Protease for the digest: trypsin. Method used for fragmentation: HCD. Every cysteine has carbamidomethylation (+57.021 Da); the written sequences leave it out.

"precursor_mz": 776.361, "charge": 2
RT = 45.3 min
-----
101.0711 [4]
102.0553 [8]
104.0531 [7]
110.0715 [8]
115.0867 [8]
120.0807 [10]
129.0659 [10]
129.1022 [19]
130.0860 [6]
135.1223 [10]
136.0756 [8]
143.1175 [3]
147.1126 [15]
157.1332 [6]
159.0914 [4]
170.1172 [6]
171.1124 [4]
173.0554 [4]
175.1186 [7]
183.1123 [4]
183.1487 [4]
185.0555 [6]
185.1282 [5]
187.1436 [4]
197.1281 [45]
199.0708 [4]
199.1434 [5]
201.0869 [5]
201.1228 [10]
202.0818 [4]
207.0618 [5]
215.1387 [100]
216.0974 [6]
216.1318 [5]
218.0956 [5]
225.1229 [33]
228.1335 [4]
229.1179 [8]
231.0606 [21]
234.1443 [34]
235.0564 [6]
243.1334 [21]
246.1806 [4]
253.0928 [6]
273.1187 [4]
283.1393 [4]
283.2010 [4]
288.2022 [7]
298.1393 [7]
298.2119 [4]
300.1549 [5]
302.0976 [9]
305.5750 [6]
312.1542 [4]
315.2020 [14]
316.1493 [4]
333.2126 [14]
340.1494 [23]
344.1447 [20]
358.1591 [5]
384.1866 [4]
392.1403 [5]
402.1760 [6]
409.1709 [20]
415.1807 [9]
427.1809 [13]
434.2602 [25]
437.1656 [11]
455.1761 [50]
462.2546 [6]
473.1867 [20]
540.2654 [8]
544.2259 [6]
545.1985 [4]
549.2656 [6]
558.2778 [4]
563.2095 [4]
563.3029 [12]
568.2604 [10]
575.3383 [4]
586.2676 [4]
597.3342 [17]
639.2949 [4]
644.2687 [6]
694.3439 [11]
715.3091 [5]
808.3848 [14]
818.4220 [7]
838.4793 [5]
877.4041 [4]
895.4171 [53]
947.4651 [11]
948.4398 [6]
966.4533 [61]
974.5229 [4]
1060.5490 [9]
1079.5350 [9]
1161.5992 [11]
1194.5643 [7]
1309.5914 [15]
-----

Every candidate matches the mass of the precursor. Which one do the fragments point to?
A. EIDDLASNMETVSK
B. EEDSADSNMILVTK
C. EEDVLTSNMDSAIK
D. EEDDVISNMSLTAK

It is A, EIDDLASNMETVSK. Matched b and y ions by option: 16 for A, 1 for B, 6 for C and 1 for D.

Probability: 99%
Peak annotations: 215.1387 -> a2, 966.4533 -> y9, 895.4171 -> y8, 455.1761 -> b4-H2O, 234.1443 -> y2, 225.1229 -> b2-H2O, 434.2602 -> y4, 340.1494 -> b3-H2O, 231.0606 -> internal-DD, 243.1334 -> b2, 344.1447 -> internal-IDD, 473.1867 -> b4, 129.1022 -> y1-H2O, 147.1126 -> y1, 1309.5914 -> y12, 315.2020 -> y3-H2O, 333.2126 -> y3, 808.3848 -> y7, 563.3029 -> y5, 694.3439 -> y6, 201.1228 -> internal-TV, 568.2604 -> b5-H2O, 1079.5350 -> y10, 415.1807 -> internal-DDLA, 229.1179 -> internal-ID, 102.0553 -> a1, 104.0531 -> M immonium, 1194.5643 -> y11, 948.4398 -> y9-H2O, 130.0860 -> y1-NH3, 157.1332 -> internal-LA-CO, 300.1549 -> internal-DLA, 358.1591 -> b3, 185.1282 -> internal-LA, 216.1318 -> y2-H2O, 558.2778 -> a5, 202.0818 -> internal-SN, 639.2949 -> b6-H2O, 586.2676 -> b5, 877.4041 -> y8-H2O, 273.1187 -> internal-ASN, 183.1123 -> internal-TV-H2O